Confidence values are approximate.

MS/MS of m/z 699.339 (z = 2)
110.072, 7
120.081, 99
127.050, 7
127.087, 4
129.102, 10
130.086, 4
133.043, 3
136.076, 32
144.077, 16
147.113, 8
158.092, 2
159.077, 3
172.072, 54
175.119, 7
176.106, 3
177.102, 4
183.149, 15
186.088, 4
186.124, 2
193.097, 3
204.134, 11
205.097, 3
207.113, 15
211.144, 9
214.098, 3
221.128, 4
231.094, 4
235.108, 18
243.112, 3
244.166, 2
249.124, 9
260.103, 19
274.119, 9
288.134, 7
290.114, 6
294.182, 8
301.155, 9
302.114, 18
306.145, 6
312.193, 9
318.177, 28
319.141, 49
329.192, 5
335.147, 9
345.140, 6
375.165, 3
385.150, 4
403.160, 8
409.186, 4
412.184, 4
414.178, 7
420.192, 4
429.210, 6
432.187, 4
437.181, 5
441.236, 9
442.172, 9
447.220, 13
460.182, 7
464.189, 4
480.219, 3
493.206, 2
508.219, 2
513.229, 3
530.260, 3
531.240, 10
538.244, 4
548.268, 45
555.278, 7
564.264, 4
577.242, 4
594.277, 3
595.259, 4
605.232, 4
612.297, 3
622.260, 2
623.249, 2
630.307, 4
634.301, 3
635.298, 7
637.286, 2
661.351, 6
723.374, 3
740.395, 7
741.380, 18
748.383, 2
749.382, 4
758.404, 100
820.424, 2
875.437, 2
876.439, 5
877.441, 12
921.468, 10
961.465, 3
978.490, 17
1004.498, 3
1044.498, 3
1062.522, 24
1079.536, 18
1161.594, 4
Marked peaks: 147.11 is y1 +K | 204.13 is y2 +G | 318.18 is y3 +N | 447.22 is y4 +E | 548.27 is y5 +T | 661.35 is y6 +I | 758.40 is y7 +P | 921.47 is y8 +Y | 978.49 is y9 +G | 1079.54 is y10 +T | 172.07 is b2 +NG | 319.14 is b3 +F | 420.19 is b4 +T | 129.10 is y1-H2O | 130.09 is y1-NH3 | 186.12 is y2-H2O | 429.21 is y4-H2O | 530.26 is y5-H2O | 531.24 is y5-NH3 | 740.40 is y7-H2O | 741.38 is y7-NH3 | 961.47 is y9-NH3 | 302.11 is b3-NH3 | 403.16 is b4-NH3 | 460.18 is b5-NH3 | 622.26 is b6-H2O | 623.25 is b6-NH3 | 144.08 is a2 | 159.08 is int TG | 177.10 is int GF-CO | 183.15 is int PI-CO | 205.10 is int GF | 211.14 is int PI | 221.13 is int FT-CO | 249.12 is int FT | 288.13 is int GFT-H2O | 294.18 is int PIT-H2O | 306.15 is int GFT | 312.19 is int PIT | 345.14 is int TEN | 441.24 is int PITE | 555.28 is int PITEN | 612.30 is int PITENG | 120.08 is imm. F | 136.08 is imm. Y
Peptide: NGFTGYPITENGK
Conf.: 0.99
Elemental formula: C62H92N16O21; Explained intensity: 70%; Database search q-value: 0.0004; Precursor neutral mass: 1396.663 Da; Residues the ladder does not order: N1-G2

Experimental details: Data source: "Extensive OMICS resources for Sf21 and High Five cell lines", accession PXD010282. The study covers Spodoptera frugiperda and Trichoplusia ni. The sample: strain: Sf21; material: cells; extract: tryptic peptides, high pH reversed-phase prefractionated; method: MaxQuant Andromeda peak list, HCD FTMS. Digest: trypsin. The peak lists were processed by MaxQuant, which moves fragments of known charge to their 1+ m/z.